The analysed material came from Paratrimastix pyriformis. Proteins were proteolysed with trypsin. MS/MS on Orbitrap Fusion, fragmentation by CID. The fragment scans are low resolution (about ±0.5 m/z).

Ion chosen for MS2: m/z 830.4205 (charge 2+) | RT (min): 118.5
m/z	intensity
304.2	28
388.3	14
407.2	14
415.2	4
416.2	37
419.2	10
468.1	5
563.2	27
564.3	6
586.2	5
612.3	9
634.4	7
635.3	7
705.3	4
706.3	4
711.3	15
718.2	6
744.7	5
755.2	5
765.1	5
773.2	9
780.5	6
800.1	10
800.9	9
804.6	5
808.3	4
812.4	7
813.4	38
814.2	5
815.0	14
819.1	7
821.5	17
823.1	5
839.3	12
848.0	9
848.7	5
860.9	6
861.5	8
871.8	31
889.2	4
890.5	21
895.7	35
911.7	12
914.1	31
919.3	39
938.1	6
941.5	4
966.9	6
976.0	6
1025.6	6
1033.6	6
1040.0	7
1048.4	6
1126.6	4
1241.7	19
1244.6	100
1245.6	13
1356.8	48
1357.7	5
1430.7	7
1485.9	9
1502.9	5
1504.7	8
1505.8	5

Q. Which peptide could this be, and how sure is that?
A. [TMT6plex]-WPVVQWTDDER (confidence 99%)

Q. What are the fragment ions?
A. 304.2 y2+, 419.2 y3+, 1048.4 y8+, 1244.6 y10+, 416.2 b1+, 612.3 b3+, 711.3 b4+, 839.3 b5+, 1025.6 b6+, 1126.6 b7+, 1241.7 b8+, 1356.8 b9+, 1485.9 b10+, 388.3 a1+, 1245.6 y10+ 13C, 1357.7 b9+ 13C

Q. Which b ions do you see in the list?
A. b1, b3, b4, b5, b6, b7, b8, b9 and b10.

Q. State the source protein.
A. Eukaryotic translation initiation factor 2A (PAPYR_1097, A0ABQ8UXZ4), residues 136 to 146.